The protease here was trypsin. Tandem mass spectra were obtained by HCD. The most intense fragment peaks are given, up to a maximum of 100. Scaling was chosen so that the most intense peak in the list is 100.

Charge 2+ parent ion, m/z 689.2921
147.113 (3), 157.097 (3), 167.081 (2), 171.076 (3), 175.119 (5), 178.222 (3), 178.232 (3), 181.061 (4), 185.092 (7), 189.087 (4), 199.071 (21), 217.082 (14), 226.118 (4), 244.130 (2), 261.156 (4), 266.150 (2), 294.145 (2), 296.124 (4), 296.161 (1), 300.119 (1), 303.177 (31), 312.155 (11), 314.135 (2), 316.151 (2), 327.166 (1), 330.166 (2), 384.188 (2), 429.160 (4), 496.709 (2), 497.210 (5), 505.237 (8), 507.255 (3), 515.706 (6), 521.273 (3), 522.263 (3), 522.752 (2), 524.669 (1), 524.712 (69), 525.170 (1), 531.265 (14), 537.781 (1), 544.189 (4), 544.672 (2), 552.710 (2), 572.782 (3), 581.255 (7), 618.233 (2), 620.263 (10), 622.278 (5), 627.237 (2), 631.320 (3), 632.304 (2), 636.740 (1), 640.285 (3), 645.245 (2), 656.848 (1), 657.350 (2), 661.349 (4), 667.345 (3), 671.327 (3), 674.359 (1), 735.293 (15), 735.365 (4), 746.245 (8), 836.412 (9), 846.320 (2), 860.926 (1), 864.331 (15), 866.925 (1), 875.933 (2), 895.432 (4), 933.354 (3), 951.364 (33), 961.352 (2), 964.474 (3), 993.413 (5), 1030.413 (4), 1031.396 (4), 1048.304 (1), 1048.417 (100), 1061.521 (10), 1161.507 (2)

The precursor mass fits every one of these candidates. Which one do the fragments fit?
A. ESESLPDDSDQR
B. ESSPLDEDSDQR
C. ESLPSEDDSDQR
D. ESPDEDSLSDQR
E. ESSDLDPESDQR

Best fit: C
The matched b and y ions number 8 for A, 8 for B, 13 for C, 8 for D and 6 for E.

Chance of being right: 99%
Matched peaks: {"internal PS-CO": 157.097, "internal PS-H2O": 167.081, "y1": 175.119, "internal PS": 185.092, "a2": 189.087, "b2-H2O": 199.071, "b2": 217.082, "internal PSE-H2O": 296.124, "y2": 303.177, "b3-H2O": 312.155, "internal PSE": 314.135, "b3": 330.166, "internal PSED": 429.160, "y4": 505.237, "y9-H2O(2+)": 515.706, "y9(2+)": 524.712, "internal PSEDD": 544.189, "y10(2+)": 581.255, "y5": 620.263, "y6": 735.293, "y7-H2O": 846.320, "y7": 864.331, "y8-H2O": 933.354, "y8": 951.364, "y9-H2O": 1030.413, "y9-NH3": 1031.396, "y9": 1048.417, "y10": 1161.507}
Looks chimeric with: ESTPQTLDSSASR (2+, m/z 689.83): y5 507.255, y6 622.278, y7 735.365, y8 836.412, y9 964.474, y10 1061.521